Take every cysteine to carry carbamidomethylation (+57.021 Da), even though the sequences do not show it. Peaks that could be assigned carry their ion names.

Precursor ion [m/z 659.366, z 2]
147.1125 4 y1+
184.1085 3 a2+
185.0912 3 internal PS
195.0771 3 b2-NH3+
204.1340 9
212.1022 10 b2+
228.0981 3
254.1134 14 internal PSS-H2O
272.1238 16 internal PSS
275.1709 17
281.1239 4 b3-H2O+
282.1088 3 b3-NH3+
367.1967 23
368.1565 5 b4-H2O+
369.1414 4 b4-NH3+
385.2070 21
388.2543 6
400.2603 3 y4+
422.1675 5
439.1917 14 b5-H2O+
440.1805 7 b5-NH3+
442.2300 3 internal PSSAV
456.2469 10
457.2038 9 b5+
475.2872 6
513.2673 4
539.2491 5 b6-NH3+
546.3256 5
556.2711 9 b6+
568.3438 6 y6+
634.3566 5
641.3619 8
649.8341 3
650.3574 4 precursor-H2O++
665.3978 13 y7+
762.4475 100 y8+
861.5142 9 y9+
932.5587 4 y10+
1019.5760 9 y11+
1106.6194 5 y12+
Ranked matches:
1) NPSSAVPPPAGPVK 90%
Formula: C59H96N16O18
Calculated monoisotopic mass: 1316.7089 Da
Bond coverage: 9 of 13
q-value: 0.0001
Observed mass: 1316.717 Da
Order not fixed by the main ion series: N1-P2, P9-A10, G11-V13

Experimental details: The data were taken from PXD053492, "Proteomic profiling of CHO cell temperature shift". organism=Cricetulus griseus. Recorded for this sample: strain: CHO-K1 (monoclonal antibody producing); material: cells; medium: SFM-II; treatment: temperature shift to 31 °C. The sample was digested using trypsin. Spectra from Orbitrap Eclipse, fragmentation method HCD.